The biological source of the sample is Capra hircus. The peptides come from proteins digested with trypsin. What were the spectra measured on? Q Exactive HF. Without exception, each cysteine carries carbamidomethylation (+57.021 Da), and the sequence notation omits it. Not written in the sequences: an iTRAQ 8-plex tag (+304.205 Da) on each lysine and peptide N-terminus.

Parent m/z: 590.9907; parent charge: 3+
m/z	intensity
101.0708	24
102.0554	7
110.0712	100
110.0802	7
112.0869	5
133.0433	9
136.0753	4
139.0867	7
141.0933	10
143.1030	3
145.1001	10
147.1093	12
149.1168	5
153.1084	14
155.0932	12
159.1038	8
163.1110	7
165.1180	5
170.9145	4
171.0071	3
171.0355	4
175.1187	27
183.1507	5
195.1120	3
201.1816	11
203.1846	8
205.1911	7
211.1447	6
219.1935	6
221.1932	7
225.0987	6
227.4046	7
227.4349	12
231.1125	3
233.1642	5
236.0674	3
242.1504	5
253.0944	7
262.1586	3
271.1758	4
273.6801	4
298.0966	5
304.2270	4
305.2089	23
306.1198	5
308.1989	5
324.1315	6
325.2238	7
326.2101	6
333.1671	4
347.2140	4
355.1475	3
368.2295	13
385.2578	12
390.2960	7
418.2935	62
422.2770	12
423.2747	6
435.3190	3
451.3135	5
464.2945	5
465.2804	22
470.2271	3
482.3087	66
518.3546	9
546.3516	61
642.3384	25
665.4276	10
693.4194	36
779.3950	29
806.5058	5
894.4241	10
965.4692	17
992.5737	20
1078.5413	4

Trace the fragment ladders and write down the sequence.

Neutral precursor mass: 1769.950 Da, from m/z 590.9907 at charge 3+.

y ladder as read from the C-terminus, with water plus a proton (19.018) as the base:
y1 175.1187: +156.1009 = R
y3 385.2578: +210.1391 = a gap (could be L/I + P, in either order)
y4 482.3087: +97.0509 = P
y5 642.3384: +160.0297 = C(+57.02)
y6 779.3950: +137.0566 = H
y7 894.4241: +115.0291 = D
y8 965.4692: +71.0451 = A
y9 1078.5413: +113.0721 = L/I
From the last y ion up to MH+: 692.42 = an unresolved gap

For the b series, read from the N-terminus and start from a proton (1.007):
b1 418.2935: +417.2862 = L/I with the terminal +304.21
b2 546.3516: +128.0581 = Q
b3 693.4194: +147.0678 = F
b4 806.5058: +113.0864 = L/I
b? 992.5737: +186.0679 = a gap (could be W, or A + D, or E + G, in either order)

Putting the steps together: LQFLADHCP{210.1391}R. This is not a full sequence. L = Leu or Ile.

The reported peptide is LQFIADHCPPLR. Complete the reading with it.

- PL: calculated 210.137, observed 210.1391
Calculated mass 1769.955 Da; observed 1769.950 Da.

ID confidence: confident, 99%
Fragment assignments: y1 at 175.12, y3 at 385.26, y4 at 482.31, y5 at 642.34, y6 at 779.40, y7 at 894.42, y8 at 965.47, y9 at 1078.54, b1 at 418.29, b2 at 546.35, b3 at 693.42, b4 at 806.51, b6 at 992.57, y2-NH3 at 271.18, y3-NH3 at 368.23, y4-H2O at 464.29, y4-NH3 at 465.28, a1 at 390.30, a2 at 518.35, a3 at 665.43, PL-CO internal at 183.15, PP internal at 195.11, PL internal at 211.14, DH-CO internal at 225.10, DH internal at 253.09, HC internal at 298.10, PPL internal at 308.20, ADH internal at 324.13, imm Q at 101.07, imm H at 110.07, imm R-NH3 at 112.09, imm C(cam) at 133.04